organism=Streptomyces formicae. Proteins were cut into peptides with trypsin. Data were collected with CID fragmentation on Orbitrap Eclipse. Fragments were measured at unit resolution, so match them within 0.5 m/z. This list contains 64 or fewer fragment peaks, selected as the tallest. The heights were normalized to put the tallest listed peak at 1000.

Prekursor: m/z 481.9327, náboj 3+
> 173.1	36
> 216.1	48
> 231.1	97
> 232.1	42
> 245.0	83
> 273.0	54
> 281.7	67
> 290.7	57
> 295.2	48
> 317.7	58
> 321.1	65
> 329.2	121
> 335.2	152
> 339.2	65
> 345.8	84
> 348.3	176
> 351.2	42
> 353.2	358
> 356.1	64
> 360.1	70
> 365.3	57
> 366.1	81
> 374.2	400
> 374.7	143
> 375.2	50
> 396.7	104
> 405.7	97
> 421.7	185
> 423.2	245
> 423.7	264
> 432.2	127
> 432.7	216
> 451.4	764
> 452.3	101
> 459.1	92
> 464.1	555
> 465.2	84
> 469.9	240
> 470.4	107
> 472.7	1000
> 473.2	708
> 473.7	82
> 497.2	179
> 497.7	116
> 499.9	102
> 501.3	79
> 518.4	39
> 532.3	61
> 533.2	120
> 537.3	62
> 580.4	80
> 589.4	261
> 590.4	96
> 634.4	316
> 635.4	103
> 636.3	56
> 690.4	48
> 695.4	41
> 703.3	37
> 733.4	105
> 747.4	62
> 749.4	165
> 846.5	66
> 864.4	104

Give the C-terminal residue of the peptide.
Lysine, i.e. K.

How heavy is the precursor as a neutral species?
It comes to 1442.776 Da, via (m/z − 1.00728) × 3.

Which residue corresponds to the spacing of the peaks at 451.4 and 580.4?
A difference of 129.0 is observed; it matches glutamate (E), residue mass 129.0.

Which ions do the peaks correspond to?
290.7  y2++
348.3  y3++
405.7  y4++
423.7  b5-H2O++
432.7  b5++
451.4  y1
452.3  y1 iso1
497.2  b6++
533.2  b2
580.4  y2
634.4  b3
635.4  b3 iso1
695.4  y3
749.4  b4
846.5  b5-H2O
864.4  b5

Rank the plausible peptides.
[TMTpro]-DLTDDEK[TMTpro] - 0.99

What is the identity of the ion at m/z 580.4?
The signal at m/z 580.4 is annotated y2: the last 2 residues (EK), charge 1+.

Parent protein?
Agmatinase (speB, A0ABY3WT30), residues 199 to 205 (not unique: other genes encoding it, 1).

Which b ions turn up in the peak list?
b2, b3, b4, b5 and b6.